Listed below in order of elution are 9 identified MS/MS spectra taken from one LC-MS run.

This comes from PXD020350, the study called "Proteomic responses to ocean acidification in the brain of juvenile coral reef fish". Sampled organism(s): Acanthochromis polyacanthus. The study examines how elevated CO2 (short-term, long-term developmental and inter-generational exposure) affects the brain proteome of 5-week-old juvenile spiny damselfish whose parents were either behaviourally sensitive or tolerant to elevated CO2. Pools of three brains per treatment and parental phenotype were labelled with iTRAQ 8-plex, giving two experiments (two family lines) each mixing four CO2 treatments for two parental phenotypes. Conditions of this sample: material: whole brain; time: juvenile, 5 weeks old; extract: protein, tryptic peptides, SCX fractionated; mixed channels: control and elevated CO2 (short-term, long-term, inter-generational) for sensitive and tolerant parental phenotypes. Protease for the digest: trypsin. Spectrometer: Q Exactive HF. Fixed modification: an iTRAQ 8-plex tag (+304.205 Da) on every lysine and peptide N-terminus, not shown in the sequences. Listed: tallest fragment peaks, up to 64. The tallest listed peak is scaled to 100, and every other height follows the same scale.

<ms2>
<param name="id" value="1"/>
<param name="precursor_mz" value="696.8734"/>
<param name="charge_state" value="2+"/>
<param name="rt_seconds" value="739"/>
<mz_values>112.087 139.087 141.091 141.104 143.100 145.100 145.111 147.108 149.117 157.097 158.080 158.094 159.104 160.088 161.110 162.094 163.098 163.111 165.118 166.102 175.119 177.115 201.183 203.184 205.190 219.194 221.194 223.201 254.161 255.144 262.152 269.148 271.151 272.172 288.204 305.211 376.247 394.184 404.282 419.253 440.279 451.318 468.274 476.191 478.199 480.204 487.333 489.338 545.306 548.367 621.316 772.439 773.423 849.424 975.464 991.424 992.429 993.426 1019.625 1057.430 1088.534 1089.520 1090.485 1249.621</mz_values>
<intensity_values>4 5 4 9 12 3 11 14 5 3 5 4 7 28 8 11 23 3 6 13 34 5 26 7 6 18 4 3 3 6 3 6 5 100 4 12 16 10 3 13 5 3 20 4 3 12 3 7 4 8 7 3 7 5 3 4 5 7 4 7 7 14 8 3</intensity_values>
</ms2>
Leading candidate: NSDVELQQR
Est. probability: 90%
Matched peaks: y1+ 175.119; b1+ 419.253; whole tag 305.211; b3+ 621.316; b5+ 849.424; y1-NH3+ 158.094; immonium R-NH3 112.087; y6+ 772.439

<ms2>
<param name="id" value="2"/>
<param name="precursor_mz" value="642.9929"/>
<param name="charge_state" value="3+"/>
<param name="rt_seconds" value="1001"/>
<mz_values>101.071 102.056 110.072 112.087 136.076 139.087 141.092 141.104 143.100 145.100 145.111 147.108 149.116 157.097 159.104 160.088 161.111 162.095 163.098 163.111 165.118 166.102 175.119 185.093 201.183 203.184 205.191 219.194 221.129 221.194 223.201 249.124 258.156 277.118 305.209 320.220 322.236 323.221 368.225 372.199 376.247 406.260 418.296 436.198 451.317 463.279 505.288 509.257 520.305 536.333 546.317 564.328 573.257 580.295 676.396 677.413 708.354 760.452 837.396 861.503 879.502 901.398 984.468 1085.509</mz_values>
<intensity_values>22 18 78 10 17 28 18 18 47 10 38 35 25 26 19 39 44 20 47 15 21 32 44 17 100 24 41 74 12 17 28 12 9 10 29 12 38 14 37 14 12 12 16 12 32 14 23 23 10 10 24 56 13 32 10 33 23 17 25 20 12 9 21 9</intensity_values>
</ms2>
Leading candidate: TGTITTFEQAHNM[Oxidation]R
Est. probability: 99%
Matched peaks: immonium H 110.072; b3+ 564.328; y1+ 175.119; b4+ 677.413; y5-CH4SO+ 580.295; y7-CH4SO+ 837.396; b3-H2O+ 546.317; y6-CH4SO+ 708.354; y4-CH4SO+ 509.257; immonium Q 101.071; y8-CH4SO+ 984.468; b6-H2O+ 861.503; immonium E 102.056; b5-H2O+ 760.452; y3-CH4SO+ 372.199; b2+ 463.279; y4+ 573.257; b1+ 406.260; y3+ 436.198; b6+ 879.502; immonium R-NH3 112.087; a3+ 536.333; y7+ 901.398; y2-CH4SO+ 258.156; y9-CH4SO+ 1085.509

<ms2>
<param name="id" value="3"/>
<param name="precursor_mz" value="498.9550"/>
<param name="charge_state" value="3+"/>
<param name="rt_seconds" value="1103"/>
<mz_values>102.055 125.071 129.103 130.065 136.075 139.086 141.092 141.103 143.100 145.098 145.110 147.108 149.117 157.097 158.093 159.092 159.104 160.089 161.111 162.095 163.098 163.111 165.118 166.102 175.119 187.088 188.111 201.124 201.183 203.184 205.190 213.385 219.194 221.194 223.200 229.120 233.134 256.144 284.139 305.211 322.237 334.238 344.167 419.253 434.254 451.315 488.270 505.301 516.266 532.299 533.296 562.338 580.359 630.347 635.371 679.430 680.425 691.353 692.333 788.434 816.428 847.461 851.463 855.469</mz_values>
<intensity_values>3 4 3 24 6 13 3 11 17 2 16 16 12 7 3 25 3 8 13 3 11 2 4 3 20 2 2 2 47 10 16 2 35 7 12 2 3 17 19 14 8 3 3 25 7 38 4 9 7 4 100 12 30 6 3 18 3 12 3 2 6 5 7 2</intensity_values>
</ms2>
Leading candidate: NNPWVEK
Est. probability: 99%
Matched peaks: b2+ 533.296; y1+ 451.315; y2+ 580.359; immonium W 159.092; b1+ 419.253; y3+ 679.430; whole tag 305.211; a2+ 505.301; b2-NH3+ 516.266; b4+ 816.428; b3+ 630.347; immonium E 102.055; a4+ 788.434

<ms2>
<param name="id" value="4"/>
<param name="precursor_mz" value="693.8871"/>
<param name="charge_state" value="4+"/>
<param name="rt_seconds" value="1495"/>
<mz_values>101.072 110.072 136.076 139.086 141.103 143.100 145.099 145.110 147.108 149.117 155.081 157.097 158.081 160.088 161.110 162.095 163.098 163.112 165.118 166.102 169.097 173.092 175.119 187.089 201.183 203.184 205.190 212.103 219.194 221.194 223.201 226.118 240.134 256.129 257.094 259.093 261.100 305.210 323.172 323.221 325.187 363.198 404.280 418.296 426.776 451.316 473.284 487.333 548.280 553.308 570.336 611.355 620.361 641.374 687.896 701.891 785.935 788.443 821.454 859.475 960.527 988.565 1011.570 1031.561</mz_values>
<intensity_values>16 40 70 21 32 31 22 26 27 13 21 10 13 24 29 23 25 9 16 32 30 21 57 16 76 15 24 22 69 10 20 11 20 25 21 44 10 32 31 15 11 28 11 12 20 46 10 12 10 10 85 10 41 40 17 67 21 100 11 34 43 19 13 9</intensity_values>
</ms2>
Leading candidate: KNNTTAYPAATATAFAPNIAR
Est. probability: 90%
Matched peaks: y7+ 788.443; y5+ 570.336; immonium Y 136.076; y1+ 175.119; y9+ 960.527; y6+ 641.374; y8+ 859.475; internal-PAA 240.134; internal-PNI 325.187; y5-NH3+ 553.308; b6-NH3++ 611.355; y4+ 473.284; y10+ 1031.561

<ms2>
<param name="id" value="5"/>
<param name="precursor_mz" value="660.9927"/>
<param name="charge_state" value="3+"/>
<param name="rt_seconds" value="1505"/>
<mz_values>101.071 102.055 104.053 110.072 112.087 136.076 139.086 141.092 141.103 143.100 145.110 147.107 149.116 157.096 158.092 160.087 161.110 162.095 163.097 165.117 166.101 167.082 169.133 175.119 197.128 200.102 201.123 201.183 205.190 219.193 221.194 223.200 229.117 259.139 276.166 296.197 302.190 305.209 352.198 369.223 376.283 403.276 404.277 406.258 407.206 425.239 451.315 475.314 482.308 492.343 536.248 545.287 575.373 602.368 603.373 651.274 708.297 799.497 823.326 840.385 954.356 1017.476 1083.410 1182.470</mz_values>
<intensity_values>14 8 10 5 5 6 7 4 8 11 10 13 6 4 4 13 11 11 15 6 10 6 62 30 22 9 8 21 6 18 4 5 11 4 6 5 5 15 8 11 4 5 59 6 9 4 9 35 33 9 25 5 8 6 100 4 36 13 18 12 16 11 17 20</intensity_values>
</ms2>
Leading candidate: VAQPVVEMDGDEMTR
Est. probability: 99%
Matched peaks: b3+ 603.373; internal-PV-CO 169.133; b1+ 404.277; y6+ 708.297; b2+ 475.314; y1+ 175.119; y4+ 536.248; internal-PV 197.128; y10+ 1182.470; y7+ 823.326; y9+ 1083.410; y8+ 954.356; whole tag 305.209; immonium Q 101.071; b5+ 799.497; internal-VE 229.117; immonium M 104.053; internal-AQ 200.102; y3+ 407.206; immonium E 102.055; internal-VE-CO 201.123; a3+ 575.373; y2+ 276.166; internal-PVV 296.197; immonium R-NH3 112.087; y5+ 651.274; a1+ 376.283; y1-NH3+ 158.092; y2-NH3+ 259.139; internal-PVVE 425.239

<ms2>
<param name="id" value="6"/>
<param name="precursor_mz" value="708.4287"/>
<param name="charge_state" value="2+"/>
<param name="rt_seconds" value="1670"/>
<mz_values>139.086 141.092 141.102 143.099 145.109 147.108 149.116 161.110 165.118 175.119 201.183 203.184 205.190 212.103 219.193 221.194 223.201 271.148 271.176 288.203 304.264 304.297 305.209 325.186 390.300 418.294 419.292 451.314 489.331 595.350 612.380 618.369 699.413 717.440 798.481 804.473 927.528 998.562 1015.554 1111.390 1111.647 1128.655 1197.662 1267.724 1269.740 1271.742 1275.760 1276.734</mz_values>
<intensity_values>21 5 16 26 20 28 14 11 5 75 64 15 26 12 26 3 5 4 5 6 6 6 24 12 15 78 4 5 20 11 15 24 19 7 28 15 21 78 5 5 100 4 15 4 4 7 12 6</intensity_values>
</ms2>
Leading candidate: LAEVSPNLIR
Est. probability: 99%
Matched peaks: b1+ 418.294; y9+ 998.562; y1+ 175.119; y7+ 798.481; b3+ 618.369; whole tag 305.209; y8+ 927.528; b2+ 489.331; y6+ 699.413; a1+ 390.300; y5+ 612.380; b5+ 804.473; internal-PN 212.103; internal-PNL 325.186; y5-NH3+ 595.350; b4+ 717.440; y2+ 288.203; y2-NH3+ 271.176; b7+ 1015.554; b8+ 1128.655

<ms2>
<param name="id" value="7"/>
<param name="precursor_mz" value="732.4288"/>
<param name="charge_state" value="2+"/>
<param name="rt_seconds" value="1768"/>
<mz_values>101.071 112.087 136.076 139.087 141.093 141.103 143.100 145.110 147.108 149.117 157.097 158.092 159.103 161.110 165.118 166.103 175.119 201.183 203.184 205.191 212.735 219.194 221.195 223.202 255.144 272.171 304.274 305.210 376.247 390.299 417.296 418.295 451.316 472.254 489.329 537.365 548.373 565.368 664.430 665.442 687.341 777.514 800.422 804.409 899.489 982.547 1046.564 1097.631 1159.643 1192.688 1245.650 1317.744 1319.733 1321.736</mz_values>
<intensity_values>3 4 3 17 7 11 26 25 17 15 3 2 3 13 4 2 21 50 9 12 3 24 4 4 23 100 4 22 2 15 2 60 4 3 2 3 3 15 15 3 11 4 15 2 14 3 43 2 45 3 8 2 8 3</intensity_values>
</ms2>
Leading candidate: IFVISQAEPR
Est. probability: 99%
Matched peaks: y2+ 272.171; b1+ 418.295; y9+ 1046.564; y2-NH3+ 255.144; whole tag 305.210; y1+ 175.119; b2+ 565.368; a1+ 390.299; y7+ 800.422; b3+ 664.430; y8+ 899.489; y6+ 687.341; immonium R-NH3 112.087; b4+ 777.514; b8+ 1192.688; y4+ 472.254; a2+ 537.365; immonium Q 101.071; y1-NH3+ 158.092

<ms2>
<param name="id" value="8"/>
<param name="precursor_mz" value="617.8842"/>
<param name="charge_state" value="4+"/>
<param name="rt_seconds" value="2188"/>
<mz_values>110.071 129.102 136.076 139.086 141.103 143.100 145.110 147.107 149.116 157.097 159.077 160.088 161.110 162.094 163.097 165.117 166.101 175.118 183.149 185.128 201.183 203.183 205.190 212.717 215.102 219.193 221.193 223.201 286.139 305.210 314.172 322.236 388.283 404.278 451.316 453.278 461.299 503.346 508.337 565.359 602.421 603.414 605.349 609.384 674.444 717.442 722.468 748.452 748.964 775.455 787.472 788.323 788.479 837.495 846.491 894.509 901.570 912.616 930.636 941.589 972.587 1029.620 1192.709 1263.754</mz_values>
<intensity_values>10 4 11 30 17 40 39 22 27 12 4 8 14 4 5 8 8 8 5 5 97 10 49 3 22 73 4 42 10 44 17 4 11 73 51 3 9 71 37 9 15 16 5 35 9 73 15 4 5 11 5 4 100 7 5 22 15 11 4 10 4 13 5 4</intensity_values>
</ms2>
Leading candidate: VVVDALAGLKGDLTGK
Est. probability: 99%
Matched peaks: b5+ 788.479; b4+ 717.442; b1+ 404.278; b2+ 503.346; y1+ 451.316; whole tag 305.210; y2+ 508.337; y3+ 609.384; y6+ 894.509; internal-VD 215.102; internal-VVD 314.172; internal-GLK 603.414; b6+ 901.570; b3+ 602.421; y4+ 722.468; b8+ 1029.620; internal-VDA 286.139; internal-AGLK 674.444; y5+ 837.495; y9++ 748.964; internal-KGD 605.349; internal-AL 185.128; internal-TG 159.077

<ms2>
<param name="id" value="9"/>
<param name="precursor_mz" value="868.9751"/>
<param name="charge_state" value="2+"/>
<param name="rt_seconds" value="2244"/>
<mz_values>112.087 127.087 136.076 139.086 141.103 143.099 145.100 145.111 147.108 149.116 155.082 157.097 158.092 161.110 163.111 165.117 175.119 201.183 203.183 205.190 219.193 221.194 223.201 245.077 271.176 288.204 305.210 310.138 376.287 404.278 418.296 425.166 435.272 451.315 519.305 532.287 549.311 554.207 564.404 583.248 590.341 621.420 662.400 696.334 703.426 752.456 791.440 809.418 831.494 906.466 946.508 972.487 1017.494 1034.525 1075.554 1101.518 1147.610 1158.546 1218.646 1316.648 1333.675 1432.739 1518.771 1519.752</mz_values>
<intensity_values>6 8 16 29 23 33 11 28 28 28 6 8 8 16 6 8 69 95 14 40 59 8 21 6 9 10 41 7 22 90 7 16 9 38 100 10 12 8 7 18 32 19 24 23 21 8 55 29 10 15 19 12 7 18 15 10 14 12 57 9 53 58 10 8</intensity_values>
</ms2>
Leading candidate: VDALQDEINFLR
Est. probability: 99%
Matched peaks: b2+ 519.305; b1+ 404.278; y1+ 175.119; b10-NH3+ 1432.739; y10+ 1218.646; y6+ 791.440; y11+ 1333.675; whole tag 305.210; b3+ 590.341; y5+ 662.400; a1+ 376.287; b4+ 703.426; b6+ 946.508; y8+ 1034.525; y7+ 906.466; b7+ 1075.554; y9+ 1147.610; y4+ 549.311; b5+ 831.494; y2+ 288.204; y4-NH3+ 532.287; y2-NH3+ 271.176; y11-NH3+ 1316.648; y3+ 435.272; y1-NH3+ 158.092; y8-NH3+ 1017.494; immonium R-NH3 112.087; internal-DE 245.077